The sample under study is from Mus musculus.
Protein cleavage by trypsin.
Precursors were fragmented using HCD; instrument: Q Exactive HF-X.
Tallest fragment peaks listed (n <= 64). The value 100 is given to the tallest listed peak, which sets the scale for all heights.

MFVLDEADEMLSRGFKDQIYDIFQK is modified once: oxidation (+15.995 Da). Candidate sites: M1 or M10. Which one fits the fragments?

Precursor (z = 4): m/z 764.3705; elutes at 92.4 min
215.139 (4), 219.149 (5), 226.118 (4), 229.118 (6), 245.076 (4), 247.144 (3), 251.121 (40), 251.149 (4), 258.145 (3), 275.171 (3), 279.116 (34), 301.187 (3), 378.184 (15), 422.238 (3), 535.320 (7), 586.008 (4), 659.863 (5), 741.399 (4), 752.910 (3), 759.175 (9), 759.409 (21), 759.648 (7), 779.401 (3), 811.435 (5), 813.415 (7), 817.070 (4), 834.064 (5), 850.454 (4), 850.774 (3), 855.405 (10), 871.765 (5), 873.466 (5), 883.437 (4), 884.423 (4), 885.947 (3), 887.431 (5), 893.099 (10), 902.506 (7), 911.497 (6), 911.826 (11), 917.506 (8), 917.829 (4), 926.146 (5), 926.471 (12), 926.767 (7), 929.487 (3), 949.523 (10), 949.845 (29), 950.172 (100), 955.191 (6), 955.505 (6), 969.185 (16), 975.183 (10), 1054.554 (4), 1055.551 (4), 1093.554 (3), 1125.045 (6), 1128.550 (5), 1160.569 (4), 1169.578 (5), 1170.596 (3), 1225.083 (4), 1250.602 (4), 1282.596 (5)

Fits M10, not M1: b2 at 279.116, b3 at 378.184 and y21 3+ at 855.405. The location is M10: MFVLDEADEM[Oxidation]LSRGFKDQIYDIFQK.

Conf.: 99%
Fragment ions: 251.121: a2; 258.145: y2-NH3; 275.171: y2; 279.116: b2; 378.184: b3; 422.238: y3; 535.320: y4; 813.415: y6; 817.070: y20 3+; 855.405: y21 3+; 893.099: y22 3+; 929.487: y15 2+; 1054.554: y8; 1055.551: y8 isotope; 1125.045: y18 2+; 1160.569: y19 2+; 1169.578: y9; 1225.083: y20 2+; 1250.602: y21-CH4SO 2+; 1282.596: y21 2+